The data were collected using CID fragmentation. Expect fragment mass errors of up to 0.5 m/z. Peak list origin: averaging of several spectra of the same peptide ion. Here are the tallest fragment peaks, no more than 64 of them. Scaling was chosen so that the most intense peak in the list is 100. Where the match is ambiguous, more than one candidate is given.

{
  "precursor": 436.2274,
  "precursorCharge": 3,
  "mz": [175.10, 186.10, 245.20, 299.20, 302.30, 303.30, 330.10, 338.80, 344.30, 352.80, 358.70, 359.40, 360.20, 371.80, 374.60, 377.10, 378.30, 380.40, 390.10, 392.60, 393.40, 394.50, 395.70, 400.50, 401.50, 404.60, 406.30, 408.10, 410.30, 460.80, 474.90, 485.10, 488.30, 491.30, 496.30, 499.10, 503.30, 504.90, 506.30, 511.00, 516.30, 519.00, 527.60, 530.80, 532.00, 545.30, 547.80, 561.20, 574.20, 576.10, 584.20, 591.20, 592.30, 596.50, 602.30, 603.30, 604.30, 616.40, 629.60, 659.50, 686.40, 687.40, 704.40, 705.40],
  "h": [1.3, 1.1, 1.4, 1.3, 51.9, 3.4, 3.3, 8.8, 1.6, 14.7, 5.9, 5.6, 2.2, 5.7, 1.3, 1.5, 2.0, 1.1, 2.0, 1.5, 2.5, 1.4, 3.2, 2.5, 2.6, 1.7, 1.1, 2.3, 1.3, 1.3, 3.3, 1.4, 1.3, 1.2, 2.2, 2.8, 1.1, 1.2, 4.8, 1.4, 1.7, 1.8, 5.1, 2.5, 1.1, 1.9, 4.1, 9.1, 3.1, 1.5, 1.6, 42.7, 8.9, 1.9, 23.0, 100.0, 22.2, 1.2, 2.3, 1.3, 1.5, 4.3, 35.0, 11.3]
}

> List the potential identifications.
#1 GQIEYIPFPDK, probability 99%

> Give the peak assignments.
506.30 [y4], 603.30 [y5], 302.30 [y5++], 358.70 [y6++], 561.20 [y9++], 591.20 [b5], 704.40 [b6], 352.80 [b6++], 474.90 [b8++], 592.30 [b5 isotope], 604.30 [y5 isotope], 705.40 [b6 isotope]

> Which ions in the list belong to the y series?
y4, y5, y6 and y9.

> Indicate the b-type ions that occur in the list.
b5, b6 and b8.

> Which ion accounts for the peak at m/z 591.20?
The annotation at m/z 591.20 is b5, which stands for the first 5 residues (GQIEY), charge 1+.